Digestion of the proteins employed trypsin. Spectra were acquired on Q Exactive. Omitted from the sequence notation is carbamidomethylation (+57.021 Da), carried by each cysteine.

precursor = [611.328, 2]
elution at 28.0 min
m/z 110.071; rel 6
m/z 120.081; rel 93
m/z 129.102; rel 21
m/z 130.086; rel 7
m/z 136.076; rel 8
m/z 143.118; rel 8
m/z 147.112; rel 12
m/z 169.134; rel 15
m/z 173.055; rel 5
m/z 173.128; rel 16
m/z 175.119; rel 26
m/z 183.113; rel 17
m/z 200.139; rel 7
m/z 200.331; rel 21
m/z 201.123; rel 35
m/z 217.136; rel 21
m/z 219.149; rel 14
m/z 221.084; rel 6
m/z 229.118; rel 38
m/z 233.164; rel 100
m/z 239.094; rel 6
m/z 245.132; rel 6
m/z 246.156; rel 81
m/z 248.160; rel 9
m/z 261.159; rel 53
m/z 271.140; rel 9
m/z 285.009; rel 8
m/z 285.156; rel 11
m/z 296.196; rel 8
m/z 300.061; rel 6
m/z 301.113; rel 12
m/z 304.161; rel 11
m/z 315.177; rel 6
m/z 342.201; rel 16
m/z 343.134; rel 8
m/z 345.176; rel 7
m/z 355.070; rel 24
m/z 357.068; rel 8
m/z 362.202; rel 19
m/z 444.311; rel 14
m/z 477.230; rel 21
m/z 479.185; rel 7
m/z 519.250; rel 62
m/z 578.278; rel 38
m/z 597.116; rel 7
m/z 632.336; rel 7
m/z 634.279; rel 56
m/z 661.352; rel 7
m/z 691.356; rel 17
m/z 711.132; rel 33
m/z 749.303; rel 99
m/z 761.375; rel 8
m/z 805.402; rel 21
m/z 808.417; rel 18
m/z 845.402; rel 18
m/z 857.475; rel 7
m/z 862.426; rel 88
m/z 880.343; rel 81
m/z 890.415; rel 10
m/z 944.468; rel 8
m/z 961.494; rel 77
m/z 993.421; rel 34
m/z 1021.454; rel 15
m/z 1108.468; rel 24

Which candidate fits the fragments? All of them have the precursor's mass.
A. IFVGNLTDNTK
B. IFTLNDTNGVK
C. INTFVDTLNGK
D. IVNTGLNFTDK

IFVGNLTDNTK (A). Ion types: b and y; matched: 10 for A, 5 for B, 1 for C and 1 for D.

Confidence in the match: 0.99
Interpreted peaks: 120.081 [F immonium]; 129.102 [y1-H2O]; 130.086 [y1-NH3]; 147.112 [y1]; 233.164 [a2]; 248.160 [y2]; 261.159 [b2]; 271.140 [VGN internal]; 285.156 [GNL internal]; 345.176 [y3-NH3]; 362.202 [y3]; 477.230 [y4]; 578.278 [y5]; 691.356 [y6]; 805.402 [y7]; 845.402 [y8-NH3]; 862.426 [y8]; 944.468 [y9-NH3]; 961.494 [y9]
Probably mixed in: LDLMDDGTDAR/2 at m/z 611.27, with 175.119 [y1]; 229.118 [b2]; 246.156 [y2]; 342.201 [b3]; 519.250 [y5]; 634.279 [y6]; 749.303 [y7]; 880.343 [y8]